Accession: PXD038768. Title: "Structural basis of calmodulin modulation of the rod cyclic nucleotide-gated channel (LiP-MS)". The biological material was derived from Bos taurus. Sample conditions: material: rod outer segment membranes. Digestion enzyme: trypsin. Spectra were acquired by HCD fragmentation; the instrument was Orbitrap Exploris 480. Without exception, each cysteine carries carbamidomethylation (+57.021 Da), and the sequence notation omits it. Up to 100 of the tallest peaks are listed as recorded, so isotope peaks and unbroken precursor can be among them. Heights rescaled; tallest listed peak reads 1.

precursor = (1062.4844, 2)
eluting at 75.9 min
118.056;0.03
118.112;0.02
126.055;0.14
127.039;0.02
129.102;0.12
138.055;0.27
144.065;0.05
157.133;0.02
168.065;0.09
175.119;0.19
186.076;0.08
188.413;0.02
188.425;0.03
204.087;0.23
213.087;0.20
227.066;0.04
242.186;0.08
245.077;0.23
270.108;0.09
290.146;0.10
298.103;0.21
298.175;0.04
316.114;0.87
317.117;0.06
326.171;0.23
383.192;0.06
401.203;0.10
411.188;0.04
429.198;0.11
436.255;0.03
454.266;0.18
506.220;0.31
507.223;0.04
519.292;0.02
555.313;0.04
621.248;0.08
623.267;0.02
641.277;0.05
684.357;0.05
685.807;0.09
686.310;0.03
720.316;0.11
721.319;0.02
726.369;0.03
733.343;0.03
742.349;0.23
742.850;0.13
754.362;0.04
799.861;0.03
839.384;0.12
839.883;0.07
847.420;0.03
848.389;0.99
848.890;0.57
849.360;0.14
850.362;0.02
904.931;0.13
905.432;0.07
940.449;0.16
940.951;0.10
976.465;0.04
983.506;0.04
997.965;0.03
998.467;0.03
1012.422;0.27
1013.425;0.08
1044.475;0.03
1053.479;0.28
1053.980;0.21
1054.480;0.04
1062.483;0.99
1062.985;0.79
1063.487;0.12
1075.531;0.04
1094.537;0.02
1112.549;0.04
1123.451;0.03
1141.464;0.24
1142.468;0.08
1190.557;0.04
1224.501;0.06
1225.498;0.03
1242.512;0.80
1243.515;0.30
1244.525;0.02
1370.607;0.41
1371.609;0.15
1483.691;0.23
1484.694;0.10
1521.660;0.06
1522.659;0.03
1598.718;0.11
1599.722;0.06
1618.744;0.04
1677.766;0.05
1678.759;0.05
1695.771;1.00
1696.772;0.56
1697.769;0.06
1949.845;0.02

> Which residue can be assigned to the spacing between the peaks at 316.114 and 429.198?
A residue mass of 113.084, that of leucine or isoleucine (L/I), matches the observed gap of 113.084.

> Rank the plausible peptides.
EDALPDLKTEYEVDSEDR (very strong)

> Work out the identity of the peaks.
y1 at 175.119, int PD at 213.087, b2-H2O at 227.066, int LK at 242.186, b2 at 245.077, y2 at 290.146, b3-H2O at 298.103, b3 at 316.114, b3 iso1 at 317.117, int LPD at 326.171, a4 at 401.203, b4-H2O at 411.188, b4 at 429.198, int PDLK at 454.266, y4 at 506.220, y4 iso1 at 507.223, int PDLKT at 555.313, y5 at 621.248, b6-H2O at 623.267, b6 at 641.277, int PDLKTE at 684.357, y11^2 at 685.807, y11^2 iso1 at 686.310, y6 at 720.316, y6 iso1 at 721.319, a7 at 726.369, y12-H2O^2 at 733.343, y12^2 at 742.349, y12^2 iso1 at 742.850, b7 at 754.362, y13^2 at 799.861, y14-H2O^2 at 839.384, y14-H2O^2 iso1 at 839.883, y14^2 at 848.389, y14^2 iso1 at 848.890, y7 at 849.360, y7 iso1 at 850.362, y15^2 at 904.931, y15^2 iso1 at 905.432, y16^2 at 940.449, y16^2 iso1 at 940.951, b9 at 983.506, y17^2 at 997.965, y17^2 iso1 at 998.467, y8 at 1012.422, y8 iso1 at 1013.425, parent-H2O^2 at 1053.479, parent-H2O^2 iso1 at 1053.980, parent-H2O^2 iso2 at 1054.480, parent^2 at 1062.483, parent^2 iso1 at 1062.985, parent^2 iso2 at 1063.487, b10-H2O at 1094.537, b10 at 1112.549, y9-H2O at 1123.451, y9 at 1141.464, y9 iso1 at 1142.468, y10-H2O at 1224.501, y10-H2O iso1 at 1225.498, y10 at 1242.512, y10 iso1 at 1243.515, y10 iso2 at 1244.525, y11 at 1370.607, y11 iso1 at 1371.609, y12 at 1483.691, y12 iso1 at 1484.694, y13 at 1598.718, y13 iso1 at 1599.722, b14 at 1618.744, y14-H2O at 1677.766, y14-H2O iso1 at 1678.759, y14 at 1695.771, y14 iso1 at 1696.772, y14 iso2 at 1697.769, b17 at 1949.845

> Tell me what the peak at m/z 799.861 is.
The signal at m/z 799.861 is annotated y13^2: the last 13 residues (DLKTEYEVDSEDR), charge 2+.

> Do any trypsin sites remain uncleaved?
Missed after K8; count 1.

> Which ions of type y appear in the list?
y1, y2, y4, y5, y6, y7, y8, y9, y10, y11, y12, y13, y14, y15, y16 and y17.